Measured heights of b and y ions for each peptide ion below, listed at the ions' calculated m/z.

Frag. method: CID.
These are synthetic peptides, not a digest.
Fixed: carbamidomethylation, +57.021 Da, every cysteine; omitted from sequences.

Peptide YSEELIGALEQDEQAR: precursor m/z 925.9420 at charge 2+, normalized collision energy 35
374.215  3 [y3]
380.145  1 [b3]
503.257  7 [y4]
509.188  4 [b4]
530.257  2 [y9²⁺]
615.310  1 [y11²⁺]
618.284  13 [y5]
622.272  12 [b5]
671.852  1 [y12²⁺]
735.356  21 [b6]
736.373  7 [y13²⁺]
746.343  18 [y6]
792.377  6 [b7]
800.894  1 [y14²⁺]
844.410  1 [y15²⁺]
863.415  21 [b8]
875.385  42 [y7]
976.499  18 [b9]
988.469  42 [y8]
1059.506  20 [y9]
1105.541  9 [b10]
1116.528  100 [y10]
1229.612  24 [y11]
1233.600  7 [b11]
1342.696  6 [y12]
1348.627  5 [b12]
1471.739  2 [y13]
1477.669  4 [b13]
1600.781  1 [y14]
1605.728  4 [b14]
1676.765  6 [b15]

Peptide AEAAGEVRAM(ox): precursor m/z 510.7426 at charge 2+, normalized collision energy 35
166.053  4 [y1]
201.087  35 [b2]
237.090  9 [y2]
272.124  39 [b3]
311.155  3 [y5²⁺]
339.666  2 [y6²⁺]
343.161  29 [b4]
375.184  3 [y7²⁺]
392.701  1 [b8²⁺]
393.191  37 [y3]
400.183  7 [b5]
410.703  54 [y8²⁺]
428.220  3 [b9²⁺]
475.224  4 [y9²⁺]
492.260  63 [y4]
529.225  19 [b6]
621.302  20 [y5]
628.294  18 [b7]
678.324  100 [y6]
749.361  39 [y7]
784.395  14 [b8]
820.398  42 [y8]
855.432  8 [b9]
949.441  1 [y9]

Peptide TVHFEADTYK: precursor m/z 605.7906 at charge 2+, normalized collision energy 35
201.123  1 [b2]
299.148  1 [y5²⁺]
310.176  1 [y2]
338.182  7 [b3]
343.169  1 [b6²⁺]
411.224  7 [y3]
437.203  1 [y7²⁺]
451.206  1 [b8²⁺]
485.251  2 [b4]
505.733  100 [y8²⁺]
526.251  1 [y4]
532.738  1 [b9²⁺]
555.267  3 [y9²⁺]
597.288  4 [y5]
614.293  1 [b5]
685.330  1 [b6]
726.330  8 [y6]
800.357  5 [b7]
873.399  23 [y7]
901.405  1 [b8]
1010.458  8 [y8]
1064.468  1 [b9]
1109.526  1 [y9]

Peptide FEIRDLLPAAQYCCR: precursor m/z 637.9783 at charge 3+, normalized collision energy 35
248.094  1 [y3²⁺]
277.118  1 [b2]
329.625  2 [y4²⁺]
331.169  1 [b5²⁺]
335.150  4 [y2]
387.711  1 [b6²⁺]
390.202  1 [b3]
393.655  5 [y5²⁺]
429.173  8 [y6²⁺]
444.253  8 [b7²⁺]
492.779  5 [b8²⁺]
495.180  23 [y3]
513.218  100 [y8²⁺]
528.298  12 [b9²⁺]
546.303  2 [b4]
563.816  28 [b10²⁺]
569.760  4 [y9²⁺]
626.302  2 [y10²⁺]
627.846  25 [b11²⁺]
658.244  28 [y4]
661.330  1 [b5]
709.377  24 [b12²⁺]
774.414  7 [b6]
786.302  21 [y5]
789.393  6 [b13²⁺]
818.408  3 [y13²⁺]
857.339  9 [y6]
869.408  7 [b14²⁺]
882.930  1 [y14²⁺]
887.499  52 [b7]
928.376  3 [y7]
1025.429  12 [y8]
1055.588  4 [b9]
1126.625  3 [b10]
1138.513  1 [y9]
1251.597  1 [y10]
1254.684  1 [b11]
1417.747  1 [b12]

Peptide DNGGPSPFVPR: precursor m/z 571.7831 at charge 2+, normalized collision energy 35
175.119  4 [y1]
230.077  11 [b2]
272.172  100 [y2]
287.099  5 [b3]
308.184  3 [y5²⁺]
344.120  20 [b4]
351.700  1 [y6²⁺]
371.240  22 [y3]
400.227  16 [y7²⁺]
428.737  3 [y8²⁺]
441.173  13 [b5]
457.248  13 [y9²⁺]
514.270  12 [y10²⁺]
518.309  4 [y4]
528.205  17 [b6]
615.361  49 [y5]
625.258  1 [b7]
702.393  4 [y6]
772.326  6 [b8]
799.446  72 [y7]
856.468  14 [y8]
871.394  54 [b9]
913.489  22 [y9]
968.447  2 [b10]

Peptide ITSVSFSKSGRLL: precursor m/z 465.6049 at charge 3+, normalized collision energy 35
132.102  1 [y1]
201.147  1 [y3²⁺]
215.139  13 [b2]
245.186  1 [y2]
273.174  1 [y5²⁺]
302.171  1 [b3]
337.221  1 [y6²⁺]
380.737  1 [y7²⁺]
401.239  1 [b4]
401.287  1 [y3]
425.737  1 [b8²⁺]
458.309  1 [y4]
469.253  1 [b9²⁺]
488.271  1 [b5]
497.764  6 [b10²⁺]
497.788  6 [y9²⁺]
545.341  2 [y5]
547.322  5 [y10²⁺]
575.814  1 [b11²⁺]
590.838  100 [y11²⁺]
632.356  4 [b12²⁺]
635.340  1 [b6]
641.362  54 [y12²⁺]
673.436  1 [y6]
722.372  1 [b7]
760.468  1 [y7]
850.467  1 [b8]
907.536  1 [y8]

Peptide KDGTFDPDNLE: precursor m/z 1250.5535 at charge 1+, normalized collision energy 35
375.187  1 [y3]
402.198  1 [b4]
490.214  1 [y4]
549.267  3 [b5]
587.267  15 [y5]
664.294  100 [b6]
702.294  6 [y6]
761.346  1 [b7]
849.362  1 [y7]
876.373  28 [b8]
950.410  1 [y8]
990.416  10 [b9]
1007.432  9 [y9]
1103.500  35 [b10]
1122.459  4 [y10]

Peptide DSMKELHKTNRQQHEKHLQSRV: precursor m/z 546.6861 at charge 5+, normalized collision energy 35
181.113  2 [y3²⁺]
203.066  2 [b2]
245.143  5 [y4²⁺]
247.145  1 [y6³⁺]
274.187  1 [y2]
281.134  1 [b7³⁺]
296.126  1 [b5²⁺]
301.685  7 [y5²⁺]
334.107  1 [b3]
357.515  1 [b9³⁺]
361.219  8 [y3]
370.214  48 [y6²⁺]
378.544  1 [y9³⁺]
395.529  1 [b10³⁺]
421.197  4 [b7²⁺]
421.230  4 [y10³⁺]
447.563  3 [b11³⁺]
462.202  4 [b4]
463.916  2 [y11³⁺]
485.245  14 [b8²⁺]
489.278  23 [y4]
490.249  10 [b12³⁺]
498.783  8 [y8²⁺]
515.950  2 [y12³⁺]
532.935  9 [b13³⁺]
535.769  100 [b9²⁺]
567.312  9 [y9²⁺]
578.622  6 [b14³⁺]
587.647  53 [y14³⁺]
591.244  16 [b5]
602.362  23 [y5]
621.636  20 [b15³⁺]
670.841  1 [b11²⁺]
695.371  4 [y11²⁺]
704.328  26 [b6]
710.020  4 [b17³⁺]
713.726  6 [y17³⁺]
734.870  2 [b12²⁺]
739.421  9 [y6]
747.715  2 [b18³⁺]
756.740  10 [y18³⁺]
773.422  1 [y12²⁺]
790.401  1 [b19³⁺]
798.899  1 [b13²⁺]
799.439  2 [y19³⁺]
819.412  1 [b20³⁺]
830.443  2 [y13²⁺]
841.387  6 [b7]
843.119  1 [y20³⁺]
867.429  3 [b14²⁺]
867.516  3 [y7]
871.446  1 [b21³⁺]
880.967  1 [y14²⁺]
931.950  1 [b15²⁺]
945.014  1 [y15²⁺]
969.482  1 [b8]
995.997  1 [b16²⁺]
996.559  1 [y8]
1013.544  1 [y16²⁺]
1064.527  1 [b17²⁺]
1070.086  1 [y17²⁺]
1133.617  1 [y9]
1134.607  1 [y18²⁺]
1261.676  1 [y10]
1389.735  1 [y11]